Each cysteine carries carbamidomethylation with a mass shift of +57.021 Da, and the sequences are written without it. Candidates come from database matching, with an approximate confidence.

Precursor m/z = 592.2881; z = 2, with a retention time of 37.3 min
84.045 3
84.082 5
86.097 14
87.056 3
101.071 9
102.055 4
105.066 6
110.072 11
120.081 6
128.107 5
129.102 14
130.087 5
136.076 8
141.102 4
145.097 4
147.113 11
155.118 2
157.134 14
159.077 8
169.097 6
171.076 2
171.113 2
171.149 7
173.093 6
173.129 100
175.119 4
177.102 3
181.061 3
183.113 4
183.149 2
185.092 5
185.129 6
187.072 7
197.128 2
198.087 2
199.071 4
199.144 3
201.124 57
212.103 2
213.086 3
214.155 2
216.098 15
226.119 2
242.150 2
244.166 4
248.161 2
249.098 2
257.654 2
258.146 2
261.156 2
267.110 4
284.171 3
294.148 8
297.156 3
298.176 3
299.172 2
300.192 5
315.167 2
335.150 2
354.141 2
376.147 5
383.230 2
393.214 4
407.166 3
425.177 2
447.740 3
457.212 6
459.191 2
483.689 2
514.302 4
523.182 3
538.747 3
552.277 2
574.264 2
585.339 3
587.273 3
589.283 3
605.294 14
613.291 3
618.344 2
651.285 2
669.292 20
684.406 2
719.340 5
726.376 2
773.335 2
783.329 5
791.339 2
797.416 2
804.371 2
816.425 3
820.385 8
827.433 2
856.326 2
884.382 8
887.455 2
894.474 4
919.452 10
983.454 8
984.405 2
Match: TVVTNPDYM[Oxidation]K
Probability correct: 99%
Mass error: +2.2 ppm
Intensity explained: 60%
Bond coverage: 7 of 9
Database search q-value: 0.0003
Protein match: Phosphatidylinositol transfer protein N-terminal domain-containing protein (CELE_Y54F10AR.1, Q965T2)
Position in protein: 101-110
Neutral mass: 1182.562 Da
Order not shown by the fragments: T1-V2, P6-D7
Explained peaks: K-NH3 immonium = 84.082, N immonium = 87.056, y1-H2O+ = 129.102, y1-NH3+ = 130.087, Y immonium = 136.076, y1+ = 147.113, internal VV-CO = 171.149, a2+ = 173.129, b2-H2O+ = 183.113, internal PD-CO = 185.092, internal TN-H2O = 198.087, internal VV = 199.144, b2+ = 201.124, internal NP = 212.103, internal PD = 213.086, internal TN = 216.098, y2+ = 294.148, internal VTN-H2O = 297.156, b3+ = 300.192, internal VTN = 315.167, y5++ = 335.150, b4-H2O+ = 383.230, y3-CH4SO+ = 393.214, y3+ = 457.212, internal PDYM[Oxidation] = 523.182, y5-CH4SO+ = 605.294, y5-H2O+ = 651.285, y5+ = 669.292, y6-CH4SO+ = 719.340, y6+ = 783.329, y7-CH4SO+ = 820.385, y7+ = 884.382, y8-CH4SO+ = 919.452, y8+ = 983.454

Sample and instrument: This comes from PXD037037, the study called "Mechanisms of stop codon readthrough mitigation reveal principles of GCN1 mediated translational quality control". The study's record names Caenorhabditis elegans and Homo sapiens. Cleaved with trypsin. Spectra from Q Exactive HF, fragmentation method HCD.